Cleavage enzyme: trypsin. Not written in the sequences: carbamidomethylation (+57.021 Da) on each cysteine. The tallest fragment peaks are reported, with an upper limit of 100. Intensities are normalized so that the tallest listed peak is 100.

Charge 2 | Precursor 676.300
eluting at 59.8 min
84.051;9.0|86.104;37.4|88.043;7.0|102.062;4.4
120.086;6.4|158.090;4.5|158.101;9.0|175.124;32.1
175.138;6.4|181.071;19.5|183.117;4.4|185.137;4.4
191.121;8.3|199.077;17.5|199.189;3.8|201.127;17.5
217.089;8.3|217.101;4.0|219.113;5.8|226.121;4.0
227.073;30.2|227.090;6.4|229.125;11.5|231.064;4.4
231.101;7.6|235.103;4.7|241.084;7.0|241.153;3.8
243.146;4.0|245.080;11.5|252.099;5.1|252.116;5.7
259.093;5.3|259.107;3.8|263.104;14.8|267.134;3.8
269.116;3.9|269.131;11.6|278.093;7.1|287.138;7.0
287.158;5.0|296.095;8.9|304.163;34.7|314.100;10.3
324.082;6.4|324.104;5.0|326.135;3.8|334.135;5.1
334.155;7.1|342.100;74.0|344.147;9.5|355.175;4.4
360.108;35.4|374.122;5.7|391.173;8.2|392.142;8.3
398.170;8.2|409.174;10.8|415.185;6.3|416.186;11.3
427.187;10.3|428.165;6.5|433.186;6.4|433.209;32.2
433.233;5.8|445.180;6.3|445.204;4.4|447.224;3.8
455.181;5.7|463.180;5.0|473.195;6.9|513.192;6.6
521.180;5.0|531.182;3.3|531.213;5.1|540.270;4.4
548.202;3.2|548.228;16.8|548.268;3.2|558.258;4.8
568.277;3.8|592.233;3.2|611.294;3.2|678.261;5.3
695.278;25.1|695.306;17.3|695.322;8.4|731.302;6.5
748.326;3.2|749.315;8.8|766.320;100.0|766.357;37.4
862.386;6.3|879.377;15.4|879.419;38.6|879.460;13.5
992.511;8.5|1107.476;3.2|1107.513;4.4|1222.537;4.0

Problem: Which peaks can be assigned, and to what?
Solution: 175.124 y1 +R, 304.163 y2 +E, 433.209 y3 +E, 548.228 y4 +D, 695.306 y5 +F, 766.320 y6 +A, 879.419 y7 +I, 992.511 y8 +L, 1107.513 y9 +D, 1222.537 y10 +D, 245.080 b2 +ED, 360.108 b3 +D, 473.195 b4 +L, 158.090 y1-NH3, 287.138 y2-NH3, 415.185 y3-H2O, 416.186 y3-NH3, 531.213 y4-NH3, 678.261 y5-NH3, 748.326 y6-H2O, 749.315 y6-NH3, 862.386 y7-NH3, 227.073 b2-H2O, 342.100 b3-H2O, 455.181 b4-H2O, 568.277 b5-H2O, 217.089 a2, 191.121 internal AF-CO, 219.113 internal AF, 231.064 internal DD, 231.101 internal EE-CO, 241.084 internal EE-H2O, 259.093 internal EE, 263.104 internal FD, 344.147 internal DDL, 374.122 internal DEE, 392.142 internal FDE, 447.224 internal IAFD, 463.180 internal AFDE

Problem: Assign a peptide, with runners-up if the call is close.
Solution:
#1 EDDLIAFDEER, almost certain

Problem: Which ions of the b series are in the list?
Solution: b2, b3 and b4.

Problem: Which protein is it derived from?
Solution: Signal recognition particle receptor FtsY (ftsY, O25458, Helicobacter pylori), residues 270 to 280.

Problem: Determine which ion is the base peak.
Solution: It is y6 at m/z 766.320: the last 6 residues (AFDEER), charge 1+.